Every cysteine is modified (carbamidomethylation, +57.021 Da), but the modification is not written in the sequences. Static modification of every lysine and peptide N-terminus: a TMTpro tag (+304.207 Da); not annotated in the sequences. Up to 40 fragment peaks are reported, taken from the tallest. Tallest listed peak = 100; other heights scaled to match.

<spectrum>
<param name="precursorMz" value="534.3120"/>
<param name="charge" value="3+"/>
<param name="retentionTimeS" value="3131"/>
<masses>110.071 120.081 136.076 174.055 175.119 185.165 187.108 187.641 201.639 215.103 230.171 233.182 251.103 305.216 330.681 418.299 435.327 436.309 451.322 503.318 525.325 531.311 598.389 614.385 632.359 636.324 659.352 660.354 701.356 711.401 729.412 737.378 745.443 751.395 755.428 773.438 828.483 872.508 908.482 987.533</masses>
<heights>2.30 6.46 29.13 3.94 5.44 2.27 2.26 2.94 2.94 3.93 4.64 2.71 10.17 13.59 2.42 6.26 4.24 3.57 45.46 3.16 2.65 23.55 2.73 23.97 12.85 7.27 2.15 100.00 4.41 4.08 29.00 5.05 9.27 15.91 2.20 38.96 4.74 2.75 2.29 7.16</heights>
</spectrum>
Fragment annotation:
- y1 +K, 451.322
- y2 +Y, 614.385
- y3 +D, 729.412
- y4 +V, 828.483
- b2 +PE, 531.311
- b3 +E, 660.354
- b4 +L, 773.438
- b5 +V, 872.508
- b6 +D, 987.533
- y3-H2O, 711.401
- b4-H2O, 755.428
- a2, 503.318
- a3, 632.359
- a4, 745.443
- int VD-CO, 187.108
- int VD, 215.103
- Imm-Y, 136.076
- tag ion, 305.216
ID: PEELVDYK (probable, 90%)
Elemental formula: C61[13C]14H119N11[15N]4O22
Calculated monoisotopic mass: 1599.9005 Da
Error: +8.5 ppm
Intensity explained: 78%
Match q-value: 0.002
Residues whose order the peaks leave open: P1-E2

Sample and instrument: The sample under study is from Homo sapiens. Recorded for this sample: material: cells. Protein cleavage by trypsin. Note that fragmentation was by HCD.